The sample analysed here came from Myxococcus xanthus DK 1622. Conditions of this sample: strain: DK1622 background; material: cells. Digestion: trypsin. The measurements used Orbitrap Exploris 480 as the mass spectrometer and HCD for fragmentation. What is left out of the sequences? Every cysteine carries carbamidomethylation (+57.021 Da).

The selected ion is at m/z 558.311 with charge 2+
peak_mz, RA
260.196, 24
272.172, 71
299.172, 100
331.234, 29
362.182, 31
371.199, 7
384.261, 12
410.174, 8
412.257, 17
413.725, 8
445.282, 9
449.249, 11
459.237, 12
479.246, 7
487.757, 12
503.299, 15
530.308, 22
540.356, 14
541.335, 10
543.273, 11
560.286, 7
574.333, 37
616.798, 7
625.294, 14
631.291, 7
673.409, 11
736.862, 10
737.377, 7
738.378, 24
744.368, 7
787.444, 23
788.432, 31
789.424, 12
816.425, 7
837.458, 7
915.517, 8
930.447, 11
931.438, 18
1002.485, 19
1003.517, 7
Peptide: LSQNVASLQR
Conf.: 90%
Calculated monoisotopic mass: 1114.6095 Da | Explained intensity: 15% | Bond coverage: 5 of 9 | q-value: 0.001 | From protein: histidine kinase (asgA, Q1D8Y4) | Location: 167-176 | Protein's organism: Myxococcus xanthus | Precursor neutral mass: 1114.607 Da | Order taken from the database: L1-S2, S7-R10
Peak labels:
* 503.299 = y4
* 574.333 = y5
* 673.409 = y6
* 787.444 = y7
* 915.517 = y8
* 449.249 = y8-H2O++